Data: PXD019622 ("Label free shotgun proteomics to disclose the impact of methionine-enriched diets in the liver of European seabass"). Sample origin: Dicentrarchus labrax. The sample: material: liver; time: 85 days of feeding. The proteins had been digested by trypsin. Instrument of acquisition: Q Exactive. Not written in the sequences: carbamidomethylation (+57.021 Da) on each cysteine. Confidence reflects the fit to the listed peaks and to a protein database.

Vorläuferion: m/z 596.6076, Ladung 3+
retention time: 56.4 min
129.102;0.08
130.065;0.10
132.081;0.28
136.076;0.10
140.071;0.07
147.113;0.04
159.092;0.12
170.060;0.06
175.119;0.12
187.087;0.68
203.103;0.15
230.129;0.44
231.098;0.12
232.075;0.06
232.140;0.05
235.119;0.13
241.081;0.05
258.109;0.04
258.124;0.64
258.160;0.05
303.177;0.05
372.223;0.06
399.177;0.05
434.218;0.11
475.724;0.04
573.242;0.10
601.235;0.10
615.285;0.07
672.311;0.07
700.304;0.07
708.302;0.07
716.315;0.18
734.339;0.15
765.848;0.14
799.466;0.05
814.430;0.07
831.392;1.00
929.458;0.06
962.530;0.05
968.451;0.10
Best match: AWVSDFNHPHYMAGR, 99%
Modified residues: none; Elemental formula: C81H110N24O21S; Matched intensity: 57%; Bond coverage: 10 of 14; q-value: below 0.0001; Precursor neutral mass: 1786.801 Da; Residues the ladder does not order: A1-W2, S4-D5, F6-N7, H10-Y11
Matched peaks:
129.102;0.08 (none)
130.065;0.10 (none)
132.081;0.28 (none)
136.076;0.10 (imm Y)
140.071;0.07 (none)
147.113;0.04 (none)
159.092;0.12 (imm W)
170.060;0.06 (none)
175.119;0.12 (y1)
187.087;0.68 (none)
203.103;0.15 (none)
230.129;0.44 (a2)
231.098;0.12 (none)
232.075;0.06 (none)
232.140;0.05 (y2)
235.119;0.13 (int(HP))
241.081;0.05 (none)
258.109;0.04 (none)
258.124;0.64 (b2)
258.160;0.05 (none)
303.177;0.05 (y3)
372.223;0.06 (none)
399.177;0.05 (int(FNH))
434.218;0.11 (y4)
475.724;0.04 (none)
573.242;0.10 (none)
601.235;0.10 (none)
615.285;0.07 (y10²⁺)
672.311;0.07 (none)
700.304;0.07 (none)
708.302;0.07 (none)
716.315;0.18 (y12²⁺)
734.339;0.15 (y6)
765.848;0.14 (y13²⁺)
799.466;0.05 (none)
814.430;0.07 (none)
831.392;1.00 (y7)
929.458;0.06 (none)
962.530;0.05 (none)
968.451;0.10 (y8)